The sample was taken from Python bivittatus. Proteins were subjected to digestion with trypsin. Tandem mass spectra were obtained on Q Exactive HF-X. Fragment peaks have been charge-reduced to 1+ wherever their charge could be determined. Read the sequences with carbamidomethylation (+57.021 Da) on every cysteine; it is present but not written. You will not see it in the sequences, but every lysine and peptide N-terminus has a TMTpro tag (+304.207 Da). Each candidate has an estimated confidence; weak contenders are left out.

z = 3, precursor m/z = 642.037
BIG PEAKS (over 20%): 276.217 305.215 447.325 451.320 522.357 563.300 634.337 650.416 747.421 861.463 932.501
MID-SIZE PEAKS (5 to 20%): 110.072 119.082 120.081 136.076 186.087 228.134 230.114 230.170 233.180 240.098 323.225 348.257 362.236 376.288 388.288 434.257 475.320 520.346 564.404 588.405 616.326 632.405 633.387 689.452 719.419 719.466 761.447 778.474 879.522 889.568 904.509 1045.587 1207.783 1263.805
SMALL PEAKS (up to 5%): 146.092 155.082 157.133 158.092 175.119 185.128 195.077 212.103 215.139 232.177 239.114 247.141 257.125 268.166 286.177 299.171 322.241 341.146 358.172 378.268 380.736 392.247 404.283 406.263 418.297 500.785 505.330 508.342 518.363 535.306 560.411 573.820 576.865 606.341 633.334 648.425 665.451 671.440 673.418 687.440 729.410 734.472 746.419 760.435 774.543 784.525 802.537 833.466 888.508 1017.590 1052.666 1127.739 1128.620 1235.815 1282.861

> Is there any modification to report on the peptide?
Modifications to report: none.

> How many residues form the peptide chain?
12 residues.

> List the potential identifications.
EEALNAITQQAK (0.99)

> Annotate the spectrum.
157.133 -> internal AL-CO, 158.092 -> internal NA-CO, 185.128 -> internal AL, 186.087 -> internal NA, 212.103 -> internal TQ-H2O, 215.139 -> internal IT, 228.134 -> internal LN, 230.114 -> internal TQ, 257.125 -> internal QQ, 268.166 -> internal AIT-H2O, 286.177 -> internal AIT, 299.171 -> internal ALN, 305.215 -> tag ion, 358.172 -> internal TQQ, 406.263 -> a1, 434.257 -> b1, 451.320 -> y1, 505.330 -> y2-NH3, 522.357 -> y2, 535.306 -> a2, 563.300 -> b2, 606.341 -> a3, 616.326 -> b3-H2O, 632.405 -> y3-H2O, 633.387 -> y3-NH3, 634.337 -> b3, 650.416 -> y3, 729.410 -> b4-H2O, 747.421 -> b4, 761.447 -> y4-NH3, 778.474 -> y4, 833.466 -> a5, 861.463 -> b5, 879.522 -> y5, 904.509 -> a6, 932.501 -> b6, 1017.590 -> a7, 1045.587 -> b7, 1128.620 -> b8-H2O

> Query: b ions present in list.
b1, b2, b3, b4, b5, b6 and b7.

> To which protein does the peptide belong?
leucine--tRNA ligase (LARS2, A0A9F2NQ82), residues 420 to 431.